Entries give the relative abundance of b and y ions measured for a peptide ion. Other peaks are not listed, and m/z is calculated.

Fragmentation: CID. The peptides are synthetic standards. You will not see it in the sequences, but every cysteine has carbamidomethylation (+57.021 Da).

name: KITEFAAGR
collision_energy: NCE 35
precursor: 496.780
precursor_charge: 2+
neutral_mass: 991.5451
mass: [175.119,232.140,242.186,261.145,303.178,310.176,343.234,374.215,376.190,472.277,521.283,619.345,650.326,690.382,751.373,761.419,818.441,864.457]
y: [9,19,72,1,45,1,19,90,4,50,189,25,143,22,999,18,15,458]
ann: ["y1","y2","b2","y5 2+","y3","b5 2+","b3","y4","y7 2+","b4","y5","b5","y6","b6","y7","b7","b8","y8"]

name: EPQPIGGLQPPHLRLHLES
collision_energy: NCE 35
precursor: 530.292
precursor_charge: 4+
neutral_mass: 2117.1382
mass: [227.103,235.092,243.121,252.145,289.840,348.177,355.161,367.877,377.714,400.228,434.256,442.914,452.214,480.609,485.235,499.616,507.616,518.623,545.311,551.312,556.318,565.298,588.669,590.997,599.838,622.320,626.328,628.692,631.355,663.706,663.867,671.706,679.341,682.870,720.410,748.920,754.421,777.431,792.425,817.462,833.973,867.505,885.992,920.484,946.529]
y: [2,1,2,2,1,2,2,1,1,30,6,23,26,17,11,78,5,336,1,7,7,9,999,2,313,4,46,3,41,61,61,10,26,2,6,4,1,105,11,1,1,1,1,2,1]
ann: ["b2","y2","y4 2+","y6 3+","y7 3+","y3","b3","y9 3+","y6 2+","y10 3+","y7 2+","y11 3+","b4","y12 3+","y4","y13 3+","b14 3+","y14 3+","b15 3+","y9 2+","y15 3+","b5","y16 3+","b16 3+","y10 2+","b6","b12 2+","b17 3+","y17 3+","y18 3+","y11 2+","b18 3+","b7","b13 2+","y12 2+","y13 2+","y6","y14 2+","b8","b15 2+","y15 2+","y7","b16 2+","b9","y17 2+"]

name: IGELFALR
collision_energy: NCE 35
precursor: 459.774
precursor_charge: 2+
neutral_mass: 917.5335
mass: [171.113,175.119,253.658,288.203,300.155,310.200,359.240,374.721,403.232,413.239,506.309,560.308,619.393,631.345,744.429,748.435,805.457]
y: [135,66,8,256,344,5,685,27,18,368,999,233,412,91,43,256,383]
ann: ["b2","y1","y4 2+","y2","b3","y5 2+","y3","y6 2+","y7 2+","b4","y4","b5","y5","b6","b7","y6","y7"]

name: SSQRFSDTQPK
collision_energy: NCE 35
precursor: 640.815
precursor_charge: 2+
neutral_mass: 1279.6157
mass: [244.166,303.130,338.169,347.169,372.224,411.703,455.207,459.231,473.272,489.754,519.236,553.783,567.762,588.299,597.299,606.299,693.331,808.358,822.399,909.406,978.500,1037.465,1106.559,1134.517]
y: [467,11,10,3,37,25,31,25,485,22,42,47,125,80,82,103,31,821,31,78,16,999,13,20]
ann: ["y2","b3","y6 2+","b6 2+","y3","y7 2+","b8 2+","b4","y4","y8 2+","b9 2+","y9 2+","b10 2+","y5","y10 2+","b5","b6","b7","y7","b8","y8","b9","y9","b10"]

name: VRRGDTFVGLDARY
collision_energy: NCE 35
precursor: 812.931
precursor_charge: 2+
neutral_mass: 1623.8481
mass: [256.177,338.182,397.214,409.219,412.278,416.725,466.259,469.299,494.770,521.272,524.246,551.312,584.326,607.296,608.825,637.330,644.344,685.347,685.374,694.352,722.394,763.397,793.420,832.442,931.511,940.489,988.532,1041.536,1101.616,1156.563,1213.585,1216.643,1287.680,1369.686]
y: [8,5,2,422,95,1,4,23,6,4,23,7,109,20,101,8,21,52,52,26,999,19,60,4,6,17,13,259,34,25,32,308,12,10]
ann: ["b2","y2","y7 2+","y3","b3","b7 2+","b8 2+","b4","b9 2+","y9 2+","y4","b10 2+","b5","y11 2+","b11 2+","y5","b12 2+","y12 2+","b6","y6","b13 2+","y13 2+","y7","b7","b8","y8","b9","y9","b10","y10","y11","b11","b12","y12"]

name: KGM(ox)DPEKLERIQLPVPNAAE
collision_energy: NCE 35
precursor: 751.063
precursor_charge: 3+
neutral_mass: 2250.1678
mass: [219.098,290.135,333.159,401.692,404.178,448.186,458.234,501.230,522.755,600.299,600.806,604.343,657.348,668.865,674.281,697.352,721.377,725.407,777.919,789.454,802.376,810.436,826.445,853.975,875.980,902.502,915.460,924.506,938.494,960.015,981.527,1017.046,1033.533,1044.503,1051.578,1052.565,1062.044,1200.604,1207.679,1313.688,1336.722,1441.747]
y: [3,4,1,1,4,35,4,207,5,10,10,30,20,55,9,86,66,4,223,4,3,21,20,2,999,65,4,7,7,4,105,203,1,14,8,132,23,1,2,1,1,1]
ann: ["y2","y3","b3","b7 2+","y4","b4","b8 2+","y5","b9 2+","y6","b10 2+","y11 2+","b11 2+","y12 2+","b6","y7","b12 2+","y13 2+","b13 2+","y14 2+","b7","y8","b14 2+","y15 2+","b15 2+","y16 2+","b8","b16 2+","y9","y17 2+","b17 2+","b18 2+","y18 2+","b9","y10","b19 2+","y19 2+","b10","y11","b11","y12","b12"]

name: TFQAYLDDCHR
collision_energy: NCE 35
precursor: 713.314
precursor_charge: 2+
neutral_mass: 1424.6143
mass: [249.123,312.178,351.635,377.182,408.177,448.219,472.209,489.709,525.227,587.235,589.256,611.282,626.259,662.791,702.262,724.366,815.346,839.393,954.420,978.410,1049.447,1114.451,1177.505,1251.510]
y: [54,40,10,106,17,152,191,34,17,320,999,209,13,80,535,44,660,93,34,741,510,18,142,100]
ann: ["b2","y2","y5 2+","b3","y6 2+","b4","y3","y7 2+","y8 2+","y4","y9 2+","b5","b10 2+","y10 2+","y5","b6","y6","b7","b8","y7","y8","b9","y9","b10"]

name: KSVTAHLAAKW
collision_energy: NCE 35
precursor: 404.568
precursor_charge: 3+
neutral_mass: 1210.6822
mass: [158.105,159.094,167.100,205.097,216.134,238.137,244.147,294.679,312.677,315.203,333.192,363.208,369.219,398.727,404.229,404.737,416.250,440.256,449.251,475.266,487.287,498.785,504.303,542.301,588.350,624.346,725.409,737.430,796.446,808.468,879.505,897.494,1007.600]
y: [4,161,1,201,10,2,3,108,223,13,63,80,175,887,12,12,6,88,142,341,114,174,408,999,258,114,19,5,9,10,74,42,1]
ann: ["b3 2+","imm. W","y2 2+","y1","b2","y4 2+","b5 2+","y5 2+","b6 2+","b3","y2","y6 2+","b7 2+","y7 2+","y3","b8 2+","b4","b9 2+","y8 2+","y4","b5","y9 2+","b10 2+","y10 2+","y5","b6","y6","b7","y7","b8","b9","y8","b10"]

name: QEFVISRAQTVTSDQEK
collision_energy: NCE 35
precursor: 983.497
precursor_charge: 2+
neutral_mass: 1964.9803
mass: [276.155,454.222,466.253,504.245,518.251,519.241,530.283,580.807,606.273,617.329,630.341,675.336,704.361,707.321,724.381,731.878,781.413,781.894,806.389,854.947,860.462,907.437,910.445,919.468,931.500,1035.495,1106.532,1160.606,1259.674,1262.634,1349.666,1360.722,1447.754,1462.750,1561.818,1690.839,1819.882,1837.929]
y: [14,100,52,118,57,43,53,75,126,78,67,296,122,136,127,999,428,428,112,156,306,230,541,890,507,430,89,101,112,286,437,109,178,85,60,175,63,85]
ann: ["y2","y8 2+","b8 2+","b4","y9 2+","y4","b9 2+","b10 2+","y5","b5","b11 2+","y12 2+","b6","y6","b13 2+","y13 2+","y14 2+","b14 2+","y7","y15 2+","b7","y8","b16 2+","y16 2+","b8","y9","y10","b10","b11","y11","y12","b12","b13","y13","y14","b15","b16","y16"]

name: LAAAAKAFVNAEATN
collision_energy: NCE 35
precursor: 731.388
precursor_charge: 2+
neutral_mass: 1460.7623
mass: [234.108,256.166,299.190,305.146,327.203,398.240,422.258,434.188,479.279,505.225,514.798,526.335,568.291,579.319,597.372,614.838,619.268,639.328,665.362,718.337,744.440,843.509,865.405,936.442,957.552,1028.589,1064.537,1135.574,1157.631,1206.611,1228.668,1277.648,1329.716]
y: [49,18,15,70,30,92,4,61,14,65,30,69,19,201,190,295,280,27,999,135,297,733,87,49,159,263,43,30,352,12,231,3,18]
ann: ["y2","b3","b7 2+","y3","b4","b5","b9 2+","y4","b10 2+","y5","b11 2+","b6","y11 2+","b12 2+","b7","b13 2+","y6","y13 2+","b14 2+","y7","b8","b9","y8","y9","b10","b11","y10","y11","b12","y12","b13","y13","b14"]

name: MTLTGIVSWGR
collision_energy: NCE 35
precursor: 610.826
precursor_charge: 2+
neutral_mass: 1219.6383
mass: [175.119,232.140,233.095,346.180,359.206,418.220,438.240,447.227,494.782,504.249,505.252,545.306,604.320,617.333,716.401,717.404,774.426,803.433,875.473,988.557,989.512,1046.534,1089.605]
y: [16,145,121,42,27,488,28,300,263,125,947,111,968,75,307,424,999,181,705,384,254,47,74]
ann: ["y1","y2","b2","b3","y6 2+","y3","y8 2+","b4","y9 2+","b5","y4","y10 2+","y5","b6","b7","y6","y7","b8","y8","y9","b9","b10","y10"]

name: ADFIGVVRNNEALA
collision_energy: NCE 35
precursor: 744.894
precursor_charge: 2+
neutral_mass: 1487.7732
mass: [274.176,334.140,394.206,403.219,447.224,493.275,504.245,517.262,578.328,603.314,608.309,631.305,643.828,651.862,700.370,702.382,709.375,787.406,858.483,886.474,972.526,985.543,1042.564,1086.569,1155.648,1215.612,1286.649,1302.716,1399.733]
y: [13,32,2,9,41,4,15,10,15,69,114,48,416,49,999,78,37,112,67,125,26,26,125,28,7,75,129,3,1]
ann: ["y3","b3","y7 2+","y4","b4","y9 2+","b5","y5","y11 2+","b6","b11 2+","y6","b12 2+","y12 2+","b13 2+","b7","y13 2+","y7","b8","y8","b9","y9","y10","b10","y11","b11","b12","y12","b13"]